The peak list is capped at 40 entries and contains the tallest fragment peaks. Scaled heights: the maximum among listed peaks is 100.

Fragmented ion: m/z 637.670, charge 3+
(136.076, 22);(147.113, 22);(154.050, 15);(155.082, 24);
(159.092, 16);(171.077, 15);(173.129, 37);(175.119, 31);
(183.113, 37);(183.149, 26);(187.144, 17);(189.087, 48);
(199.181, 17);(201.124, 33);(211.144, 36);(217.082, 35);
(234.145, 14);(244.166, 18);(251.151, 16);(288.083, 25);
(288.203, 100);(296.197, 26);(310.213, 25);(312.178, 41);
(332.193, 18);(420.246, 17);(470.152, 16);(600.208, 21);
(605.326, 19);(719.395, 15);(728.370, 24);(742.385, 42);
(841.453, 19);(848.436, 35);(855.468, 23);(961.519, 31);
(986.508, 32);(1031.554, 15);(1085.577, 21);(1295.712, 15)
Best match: SEVTNVHIINLMIDGQK (confidence 90%)
PTMs: none
Calculated monoisotopic mass: 1909.9931 Da
Observed mass: 1909.988 Da
Residues whose order the peaks leave open: S1-E2, V3-I8, I9-D14, G15-Q16
Assigned peaks:
(136.076, 22) unknown;(147.113, 22) y1+;(154.050, 15) unknown;(155.082, 24) unknown;
(159.092, 16) unknown;(171.077, 15) unknown;(173.129, 37) unknown;(175.119, 31) unknown;
(183.113, 37) unknown;(183.149, 26) unknown;(187.144, 17) unknown;(189.087, 48) a2+;
(199.181, 17) unknown;(201.124, 33) unknown;(211.144, 36) unknown;(217.082, 35) b2+;
(234.145, 14) unknown;(244.166, 18) unknown;(251.151, 16) unknown;(288.083, 25) unknown;
(288.203, 100) unknown;(296.197, 26) unknown;(310.213, 25) unknown;(312.178, 41) unknown;
(332.193, 18) y3+;(420.246, 17) unknown;(470.152, 16) unknown;(600.208, 21) unknown;
(605.326, 19) unknown;(719.395, 15) unknown;(728.370, 24) unknown;(742.385, 42) unknown;
(841.453, 19) unknown;(848.436, 35) unknown;(855.468, 23) unknown;(961.519, 31) unknown;
(986.508, 32) unknown;(1031.554, 15) y9+;(1085.577, 21) unknown;(1295.712, 15) unknown

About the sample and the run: Sample source (organism): Staphylococcus aureus. Recorded for this sample: strain: SA191REV (sequence type 239); material: cells; medium: LB. Proteolysis: trypsin. The peptides were measured on Q Exactive HF.